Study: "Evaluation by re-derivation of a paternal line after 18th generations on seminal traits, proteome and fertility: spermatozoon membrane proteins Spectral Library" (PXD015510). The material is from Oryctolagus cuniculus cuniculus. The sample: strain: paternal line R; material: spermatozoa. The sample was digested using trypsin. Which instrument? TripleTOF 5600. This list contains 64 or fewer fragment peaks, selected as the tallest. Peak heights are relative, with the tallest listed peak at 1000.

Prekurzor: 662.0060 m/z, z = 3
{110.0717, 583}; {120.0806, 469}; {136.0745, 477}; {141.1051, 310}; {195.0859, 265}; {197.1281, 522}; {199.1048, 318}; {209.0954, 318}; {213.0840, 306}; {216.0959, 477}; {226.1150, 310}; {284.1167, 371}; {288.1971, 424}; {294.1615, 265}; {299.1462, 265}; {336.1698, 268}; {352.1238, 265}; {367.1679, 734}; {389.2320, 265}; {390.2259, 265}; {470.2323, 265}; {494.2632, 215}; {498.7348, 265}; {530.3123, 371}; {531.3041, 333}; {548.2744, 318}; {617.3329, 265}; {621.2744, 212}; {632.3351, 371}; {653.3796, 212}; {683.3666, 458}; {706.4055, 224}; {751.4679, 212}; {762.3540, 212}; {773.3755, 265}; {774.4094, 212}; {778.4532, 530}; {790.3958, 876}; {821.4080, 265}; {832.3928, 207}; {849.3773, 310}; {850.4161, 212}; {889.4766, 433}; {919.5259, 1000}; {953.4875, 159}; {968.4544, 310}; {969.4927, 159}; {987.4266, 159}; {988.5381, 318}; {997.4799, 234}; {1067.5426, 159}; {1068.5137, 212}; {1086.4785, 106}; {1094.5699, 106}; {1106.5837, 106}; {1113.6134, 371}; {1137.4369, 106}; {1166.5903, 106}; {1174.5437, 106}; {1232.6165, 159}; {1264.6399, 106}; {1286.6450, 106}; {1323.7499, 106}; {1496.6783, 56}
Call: HRPQENSFVVSATNEIR
ID confidence: 90%
Alternatives: none
Mods: none
Theoretical neutral mass: 1982.9922 Da
Share of listed intensity explained: 23%
Backbone bonds with an ion: 6 of 16
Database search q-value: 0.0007
Protein: Zonadhesin (ZAN, P57999)
Location: 1029-1045
Taxon: Oryctolagus cuniculus
Observed mass: 1982.996 Da
Identified fragments:
immonium H	110.0717
immonium F	120.0806
b2	294.1615
b8^2	498.7348
b9^2	548.2744
y5	632.3351
b6	762.3540
y7-17	773.3755
y7	790.3958
y8	889.4766
y9	988.5381